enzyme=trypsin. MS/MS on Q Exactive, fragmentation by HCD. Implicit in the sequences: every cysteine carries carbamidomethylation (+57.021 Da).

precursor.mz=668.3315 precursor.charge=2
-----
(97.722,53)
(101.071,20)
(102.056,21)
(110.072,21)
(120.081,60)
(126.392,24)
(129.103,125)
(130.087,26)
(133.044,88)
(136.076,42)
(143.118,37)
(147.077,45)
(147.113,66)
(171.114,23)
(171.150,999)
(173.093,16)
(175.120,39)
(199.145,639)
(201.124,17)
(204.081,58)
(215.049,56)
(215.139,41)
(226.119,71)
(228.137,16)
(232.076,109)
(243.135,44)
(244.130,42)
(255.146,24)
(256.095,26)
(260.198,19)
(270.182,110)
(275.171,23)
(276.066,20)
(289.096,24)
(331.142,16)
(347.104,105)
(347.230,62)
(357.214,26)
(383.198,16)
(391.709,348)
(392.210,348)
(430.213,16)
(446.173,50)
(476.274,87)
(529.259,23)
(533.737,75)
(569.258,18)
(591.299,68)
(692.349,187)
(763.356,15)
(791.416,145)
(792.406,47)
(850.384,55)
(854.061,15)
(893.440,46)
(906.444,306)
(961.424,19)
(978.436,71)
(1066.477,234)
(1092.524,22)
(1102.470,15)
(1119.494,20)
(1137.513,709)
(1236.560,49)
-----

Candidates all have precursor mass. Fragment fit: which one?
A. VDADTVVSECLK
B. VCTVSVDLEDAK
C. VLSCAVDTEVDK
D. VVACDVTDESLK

Answer: D (VVACDVTDESLK). For the b and y ions, the match counts are 3 for A, 2 for B, 3 for C and 15 for D.

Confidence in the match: confident
Fragment assignments:
y1: 147.11
y2: 260.20
y3: 347.23
y4: 476.27
y5: 591.30
y6: 692.35
y7: 791.42
y8: 906.44
y9: 1066.48
y9++: 533.74
y10: 1137.51
y10++: 569.26
b2: 199.15
b3: 270.18
b4: 430.21
y1-H2O: 129.10
y1-NH3: 130.09
y10-H2O: 1119.49
a2: 171.15
internal VA-CO: 143.12
internal VA: 171.11
internal VT: 201.12
internal AC-CO: 204.08
internal AC: 232.08
internal CD: 276.07
internal VAC: 331.14
internal ACD: 347.10
internal VACD: 446.17
imm. E: 102.06
imm. C(cam): 133.04